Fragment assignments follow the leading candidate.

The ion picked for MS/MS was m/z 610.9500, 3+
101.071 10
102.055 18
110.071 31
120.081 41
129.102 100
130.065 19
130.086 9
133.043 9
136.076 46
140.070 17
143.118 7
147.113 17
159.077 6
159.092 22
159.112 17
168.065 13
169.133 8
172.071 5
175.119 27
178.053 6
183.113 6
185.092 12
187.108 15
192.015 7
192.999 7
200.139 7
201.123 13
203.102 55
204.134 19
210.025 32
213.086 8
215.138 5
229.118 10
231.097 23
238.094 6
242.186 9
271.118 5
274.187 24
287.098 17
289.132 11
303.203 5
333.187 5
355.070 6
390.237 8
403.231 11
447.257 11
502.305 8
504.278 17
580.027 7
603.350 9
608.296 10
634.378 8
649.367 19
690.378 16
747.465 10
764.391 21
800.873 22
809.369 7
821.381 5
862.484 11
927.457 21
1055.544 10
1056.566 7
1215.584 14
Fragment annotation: {"102.055": "Imm-E", "120.081": "Imm-F", "133.043": "Imm-C(cam)", "136.076": "Imm-Y", "175.119": "y(1)", "203.102": "a(2)", "213.086": "b(2)-H2O", "231.097": "b(2)", "274.187": "y(2)", "287.098": "int GND", "403.231": "y(3)", "502.305": "y(4)", "608.296": "y(9)²⁺", "649.367": "y(5)", "764.391": "y(6)", "800.873": "y(13)²⁺", "927.457": "y(7)", "1055.544": "y(8)", "1215.584": "y(9)"}
Call: TEGNDVC[+57.0215]KYDFVEVR
Match confidence: near certain
Alternatives: none found
Formula: C78H119N21O28S
Intensity explained: 41%
Protein's organism: Homo sapiens
Residues the ladder does not order: T1-E2, G3-V6

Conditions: The sample originates from Homo sapiens. Precursors were fragmented using HCD.